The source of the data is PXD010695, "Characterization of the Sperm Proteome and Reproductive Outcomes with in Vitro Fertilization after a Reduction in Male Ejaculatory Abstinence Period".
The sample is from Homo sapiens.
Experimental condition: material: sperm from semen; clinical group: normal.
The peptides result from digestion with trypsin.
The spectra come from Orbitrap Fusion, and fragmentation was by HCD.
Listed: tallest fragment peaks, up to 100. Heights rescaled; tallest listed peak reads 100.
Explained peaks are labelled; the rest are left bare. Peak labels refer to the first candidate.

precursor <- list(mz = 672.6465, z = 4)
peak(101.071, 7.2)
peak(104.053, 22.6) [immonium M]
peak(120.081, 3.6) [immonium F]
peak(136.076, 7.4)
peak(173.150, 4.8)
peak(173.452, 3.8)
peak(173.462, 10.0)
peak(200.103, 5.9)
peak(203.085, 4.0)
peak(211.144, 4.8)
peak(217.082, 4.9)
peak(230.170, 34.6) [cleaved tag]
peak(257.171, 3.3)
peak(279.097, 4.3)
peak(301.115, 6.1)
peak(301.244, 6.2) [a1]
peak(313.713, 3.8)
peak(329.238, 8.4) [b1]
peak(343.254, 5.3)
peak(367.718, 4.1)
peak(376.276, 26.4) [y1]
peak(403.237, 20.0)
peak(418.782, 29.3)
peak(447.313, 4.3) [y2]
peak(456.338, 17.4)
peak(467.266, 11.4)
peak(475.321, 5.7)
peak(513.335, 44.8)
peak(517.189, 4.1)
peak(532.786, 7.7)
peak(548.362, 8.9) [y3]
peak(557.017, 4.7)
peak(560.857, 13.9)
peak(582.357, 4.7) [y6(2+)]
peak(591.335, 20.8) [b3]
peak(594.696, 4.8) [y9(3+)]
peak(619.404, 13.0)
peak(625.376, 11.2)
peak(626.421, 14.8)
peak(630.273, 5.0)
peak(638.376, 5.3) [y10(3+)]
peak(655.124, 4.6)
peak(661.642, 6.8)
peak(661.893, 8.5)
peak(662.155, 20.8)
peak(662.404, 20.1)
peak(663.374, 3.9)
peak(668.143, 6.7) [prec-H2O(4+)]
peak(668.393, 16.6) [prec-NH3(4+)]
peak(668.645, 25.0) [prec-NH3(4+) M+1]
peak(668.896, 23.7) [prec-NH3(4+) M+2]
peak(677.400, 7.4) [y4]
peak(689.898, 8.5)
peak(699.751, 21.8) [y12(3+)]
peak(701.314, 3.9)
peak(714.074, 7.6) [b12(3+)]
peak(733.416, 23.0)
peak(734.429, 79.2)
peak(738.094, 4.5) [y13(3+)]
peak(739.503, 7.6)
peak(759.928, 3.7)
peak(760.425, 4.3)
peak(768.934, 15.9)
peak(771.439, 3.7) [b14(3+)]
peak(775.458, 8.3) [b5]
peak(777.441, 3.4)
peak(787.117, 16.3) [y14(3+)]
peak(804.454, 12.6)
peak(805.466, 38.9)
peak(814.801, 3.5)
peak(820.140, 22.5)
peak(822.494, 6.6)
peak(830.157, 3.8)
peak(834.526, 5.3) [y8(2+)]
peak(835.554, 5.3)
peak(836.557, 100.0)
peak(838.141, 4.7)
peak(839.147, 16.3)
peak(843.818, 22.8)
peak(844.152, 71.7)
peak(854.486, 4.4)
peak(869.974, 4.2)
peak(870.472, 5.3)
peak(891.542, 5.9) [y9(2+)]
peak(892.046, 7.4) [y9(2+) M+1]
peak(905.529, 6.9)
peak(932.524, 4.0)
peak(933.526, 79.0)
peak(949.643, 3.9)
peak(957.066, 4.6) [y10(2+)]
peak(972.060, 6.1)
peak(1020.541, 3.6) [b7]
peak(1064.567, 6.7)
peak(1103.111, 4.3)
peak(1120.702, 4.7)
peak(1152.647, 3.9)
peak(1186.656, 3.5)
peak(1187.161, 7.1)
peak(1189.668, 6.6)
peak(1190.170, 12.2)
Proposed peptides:
#1 [+229.1629]-VFDAIMNFK[+229.1629]K[+229.1629]EETAK[+229.1629] (99%)
Molecular formula: C112[13C]16H207N23[15N]4O32S
Precursor error: +1.1 ppm
Intensity explained: 25%
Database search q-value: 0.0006
Protein match: Elongation factor 2 (EEF2, P13639)
Protein's organism: Homo sapiens
Precursor neutral mass: 2686.557 Da